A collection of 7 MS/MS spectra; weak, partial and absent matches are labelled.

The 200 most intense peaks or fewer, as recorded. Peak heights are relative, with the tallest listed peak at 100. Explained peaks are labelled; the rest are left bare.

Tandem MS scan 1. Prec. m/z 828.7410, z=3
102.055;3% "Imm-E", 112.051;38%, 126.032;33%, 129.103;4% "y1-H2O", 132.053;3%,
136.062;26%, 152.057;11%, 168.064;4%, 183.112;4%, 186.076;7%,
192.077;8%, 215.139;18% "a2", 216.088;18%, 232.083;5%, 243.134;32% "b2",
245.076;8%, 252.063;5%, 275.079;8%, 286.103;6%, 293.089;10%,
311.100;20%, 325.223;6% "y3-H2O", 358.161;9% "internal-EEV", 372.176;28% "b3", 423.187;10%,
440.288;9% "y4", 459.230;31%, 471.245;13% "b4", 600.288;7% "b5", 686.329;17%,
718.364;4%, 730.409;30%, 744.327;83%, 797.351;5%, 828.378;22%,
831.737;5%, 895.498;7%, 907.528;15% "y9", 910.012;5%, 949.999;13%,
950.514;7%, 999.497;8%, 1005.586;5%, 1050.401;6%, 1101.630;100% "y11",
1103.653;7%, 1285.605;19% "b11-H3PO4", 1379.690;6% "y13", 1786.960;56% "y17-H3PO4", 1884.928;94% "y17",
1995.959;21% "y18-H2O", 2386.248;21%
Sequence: LEEVEPVKT[+79.9663]PT[+79.9663]PPPPSVSPPVK 90%
Chemical formula: C107H176N24O39P2
Source protein: Eukaryotic translation initiation factor 4 gamma 2 (A0A913Y3F8)
Taxon: Exaiptasia diaphana
Observed mass: 2483.201 Da

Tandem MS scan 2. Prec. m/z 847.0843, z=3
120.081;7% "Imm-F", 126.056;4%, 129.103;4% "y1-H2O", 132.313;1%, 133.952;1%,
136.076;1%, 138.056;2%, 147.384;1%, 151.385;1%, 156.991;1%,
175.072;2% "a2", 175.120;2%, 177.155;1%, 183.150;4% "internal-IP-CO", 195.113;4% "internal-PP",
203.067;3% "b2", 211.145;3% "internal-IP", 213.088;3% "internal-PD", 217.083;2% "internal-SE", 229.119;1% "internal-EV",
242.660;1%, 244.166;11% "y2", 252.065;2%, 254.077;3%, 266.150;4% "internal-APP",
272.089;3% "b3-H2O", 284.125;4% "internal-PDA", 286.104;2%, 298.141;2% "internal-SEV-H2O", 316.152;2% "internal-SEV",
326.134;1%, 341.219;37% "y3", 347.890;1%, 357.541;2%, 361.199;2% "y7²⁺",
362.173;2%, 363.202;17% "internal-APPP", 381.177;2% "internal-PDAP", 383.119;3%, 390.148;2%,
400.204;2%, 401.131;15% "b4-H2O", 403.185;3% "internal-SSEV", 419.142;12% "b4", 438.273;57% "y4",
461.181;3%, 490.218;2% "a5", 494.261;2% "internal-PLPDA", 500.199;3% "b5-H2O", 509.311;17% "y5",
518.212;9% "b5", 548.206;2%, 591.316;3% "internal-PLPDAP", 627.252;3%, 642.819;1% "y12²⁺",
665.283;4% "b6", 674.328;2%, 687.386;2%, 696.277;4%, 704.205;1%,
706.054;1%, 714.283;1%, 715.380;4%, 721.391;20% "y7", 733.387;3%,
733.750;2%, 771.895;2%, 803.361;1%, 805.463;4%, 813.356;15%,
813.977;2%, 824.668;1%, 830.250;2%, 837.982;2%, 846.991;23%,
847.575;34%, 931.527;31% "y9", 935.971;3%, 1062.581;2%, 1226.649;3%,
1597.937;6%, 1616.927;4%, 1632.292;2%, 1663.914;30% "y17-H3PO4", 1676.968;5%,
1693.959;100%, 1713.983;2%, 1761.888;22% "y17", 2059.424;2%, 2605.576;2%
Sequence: DSSEVFIPPVSPSS[+79.9663]VPLPDAPPPK 50%; alternatively DSSEVFIPPVS[+79.9663]PSSVPLPDAPPPK 25%; alternatively DSSEVFIPPVSPS[+79.9663]SVPLPDAPPPK 20%
The fragments leave the site open.
Observed mass: 2538.231 Da

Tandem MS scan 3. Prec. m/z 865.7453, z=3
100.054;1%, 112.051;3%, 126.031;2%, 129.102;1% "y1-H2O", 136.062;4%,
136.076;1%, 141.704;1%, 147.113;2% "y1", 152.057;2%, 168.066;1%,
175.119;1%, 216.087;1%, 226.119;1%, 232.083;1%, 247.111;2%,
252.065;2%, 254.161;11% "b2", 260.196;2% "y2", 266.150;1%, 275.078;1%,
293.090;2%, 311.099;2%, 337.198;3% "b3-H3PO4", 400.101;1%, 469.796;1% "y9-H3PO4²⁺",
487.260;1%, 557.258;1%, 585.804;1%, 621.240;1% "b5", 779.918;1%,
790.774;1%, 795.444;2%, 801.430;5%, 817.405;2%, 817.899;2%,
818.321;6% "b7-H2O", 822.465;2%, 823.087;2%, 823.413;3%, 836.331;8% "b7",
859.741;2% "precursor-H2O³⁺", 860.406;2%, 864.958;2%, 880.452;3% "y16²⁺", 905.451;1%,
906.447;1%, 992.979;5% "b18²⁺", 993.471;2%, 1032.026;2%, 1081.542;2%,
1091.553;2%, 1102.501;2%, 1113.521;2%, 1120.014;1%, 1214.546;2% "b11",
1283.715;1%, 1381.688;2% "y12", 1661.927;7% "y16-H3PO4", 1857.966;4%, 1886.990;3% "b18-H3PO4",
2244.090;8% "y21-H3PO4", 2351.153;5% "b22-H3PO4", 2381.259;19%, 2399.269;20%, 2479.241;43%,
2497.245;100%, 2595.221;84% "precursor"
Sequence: RPT[+79.9663]GESQPPAISEEGLVRPSS[+79.9663]IK 45%; alternatively RPT[+79.9663]GESQPPAISEEGLVRPS[+79.9663]SIK 40%
The fragments leave the site open.
Observed mass: 2594.214 Da

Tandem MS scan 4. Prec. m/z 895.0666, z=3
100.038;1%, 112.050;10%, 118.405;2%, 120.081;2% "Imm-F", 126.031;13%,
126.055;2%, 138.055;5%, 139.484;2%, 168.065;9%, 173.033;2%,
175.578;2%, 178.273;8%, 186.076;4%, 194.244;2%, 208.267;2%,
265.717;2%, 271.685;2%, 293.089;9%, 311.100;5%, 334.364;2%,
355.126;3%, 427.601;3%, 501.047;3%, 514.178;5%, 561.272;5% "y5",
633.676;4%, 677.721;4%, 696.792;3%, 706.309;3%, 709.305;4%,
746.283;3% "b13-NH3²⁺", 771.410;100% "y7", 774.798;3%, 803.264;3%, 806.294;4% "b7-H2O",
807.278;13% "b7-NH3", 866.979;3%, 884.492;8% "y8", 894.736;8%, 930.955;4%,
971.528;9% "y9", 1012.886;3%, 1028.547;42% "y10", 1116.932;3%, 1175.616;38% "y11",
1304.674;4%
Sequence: QGS[+79.9663]RNSNPEDNTQFGSLPLQNSGR 60%; alternatively QGSRNS[+79.9663]NPEDNTQFGSLPLQNSGR 30%
The fragments leave the site open.
Source protein: Uncharacterized protein (A0A913WTR5)
Taxon: Exaiptasia diaphana
Observed mass: 2682.178 Da

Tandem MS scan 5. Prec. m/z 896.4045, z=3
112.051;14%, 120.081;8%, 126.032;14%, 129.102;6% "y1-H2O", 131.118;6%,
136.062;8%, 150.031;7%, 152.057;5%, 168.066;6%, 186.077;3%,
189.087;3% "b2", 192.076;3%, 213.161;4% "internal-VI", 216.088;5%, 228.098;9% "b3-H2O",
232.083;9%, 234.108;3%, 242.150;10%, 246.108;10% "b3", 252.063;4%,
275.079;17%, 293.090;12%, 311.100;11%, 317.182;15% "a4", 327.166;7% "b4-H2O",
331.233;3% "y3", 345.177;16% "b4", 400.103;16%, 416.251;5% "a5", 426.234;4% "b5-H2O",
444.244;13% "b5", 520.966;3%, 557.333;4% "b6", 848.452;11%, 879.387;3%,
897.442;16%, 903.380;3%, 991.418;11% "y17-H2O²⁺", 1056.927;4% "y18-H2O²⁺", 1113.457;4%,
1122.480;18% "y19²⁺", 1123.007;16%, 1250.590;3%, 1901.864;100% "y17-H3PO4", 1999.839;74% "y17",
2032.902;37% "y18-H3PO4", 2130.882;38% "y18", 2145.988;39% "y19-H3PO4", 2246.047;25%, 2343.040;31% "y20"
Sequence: STGVVIMPTGES[+79.9663]DDEEDEEKKALK 70%; alternatively STGVVIMPT[+79.9663]GESDDEEDEEKKALK 15%
The fragments leave the site open.
Source protein: PRKC apoptosis WT1 regulator protein (A0A913XDH6)
Taxon: Exaiptasia diaphana
Observed mass: 2686.192 Da

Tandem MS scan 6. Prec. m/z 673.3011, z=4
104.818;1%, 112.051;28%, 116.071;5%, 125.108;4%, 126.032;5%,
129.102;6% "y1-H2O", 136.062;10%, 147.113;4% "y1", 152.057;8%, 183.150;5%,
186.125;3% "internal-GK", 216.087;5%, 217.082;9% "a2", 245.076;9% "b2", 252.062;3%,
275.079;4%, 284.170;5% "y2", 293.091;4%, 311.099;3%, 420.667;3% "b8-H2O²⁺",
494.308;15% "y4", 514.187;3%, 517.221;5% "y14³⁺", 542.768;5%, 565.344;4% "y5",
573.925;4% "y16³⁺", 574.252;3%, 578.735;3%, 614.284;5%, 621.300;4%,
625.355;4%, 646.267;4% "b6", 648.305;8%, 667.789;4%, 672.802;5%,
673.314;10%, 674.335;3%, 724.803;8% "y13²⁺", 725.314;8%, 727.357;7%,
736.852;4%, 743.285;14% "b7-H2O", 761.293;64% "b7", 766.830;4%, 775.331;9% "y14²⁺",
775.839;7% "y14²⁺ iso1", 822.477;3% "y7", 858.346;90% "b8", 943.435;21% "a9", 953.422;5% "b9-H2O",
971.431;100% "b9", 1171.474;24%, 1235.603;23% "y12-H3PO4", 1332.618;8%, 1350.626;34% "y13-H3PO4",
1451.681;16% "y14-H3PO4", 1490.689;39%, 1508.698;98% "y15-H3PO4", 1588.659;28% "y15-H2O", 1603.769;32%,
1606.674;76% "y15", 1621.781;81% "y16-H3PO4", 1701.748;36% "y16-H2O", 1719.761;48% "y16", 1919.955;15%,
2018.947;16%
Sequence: DEGKESDPILGTDGS[+79.9663]GDDEKAPLHK 98%
Chemical formula: C108H173N30O48P
Source protein: Sodium/calcium exchanger membrane region domain-containing protein (A0A913XSM6)
Taxon: Exaiptasia diaphana
Observed mass: 2689.175 Da

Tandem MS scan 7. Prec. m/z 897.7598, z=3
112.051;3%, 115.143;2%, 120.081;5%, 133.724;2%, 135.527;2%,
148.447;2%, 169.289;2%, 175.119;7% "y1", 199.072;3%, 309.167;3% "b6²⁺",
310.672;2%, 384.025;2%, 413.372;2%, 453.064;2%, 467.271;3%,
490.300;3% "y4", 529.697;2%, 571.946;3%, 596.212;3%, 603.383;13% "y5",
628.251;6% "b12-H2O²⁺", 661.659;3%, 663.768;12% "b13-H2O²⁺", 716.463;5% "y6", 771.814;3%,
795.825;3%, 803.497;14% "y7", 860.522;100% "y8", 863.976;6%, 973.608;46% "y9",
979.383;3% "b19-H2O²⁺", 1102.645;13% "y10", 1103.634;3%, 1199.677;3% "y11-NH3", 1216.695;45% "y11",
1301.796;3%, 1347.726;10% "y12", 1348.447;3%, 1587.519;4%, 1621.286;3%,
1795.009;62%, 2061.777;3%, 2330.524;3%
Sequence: KRSSASS[+79.9663]EESGSAMNELGSLLTTLR 15%; alternatively KRSSASSEESGS[+79.9663]AMNELGSLLTTLR 15%; alternatively KRSSASSEES[+79.9663]GSAMNELGSLLTTLR 15%; alternatively KRSS[+79.9663]ASSEESGSAMNELGSLLTTLR 15%
The fragments leave the site open.
Observed mass: 2690.258 Da

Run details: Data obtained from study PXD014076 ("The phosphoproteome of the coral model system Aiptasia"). The sample derives from Exaiptasia diaphana. Phosphoproteomics of the sea anemone Aiptasia comparing aposymbiotic (symbiont-free) and symbiotic anemones. Digestion enzyme: trypsin. Fragment m/z values are singly charged equivalents where a charge could be assigned, and as recorded otherwise.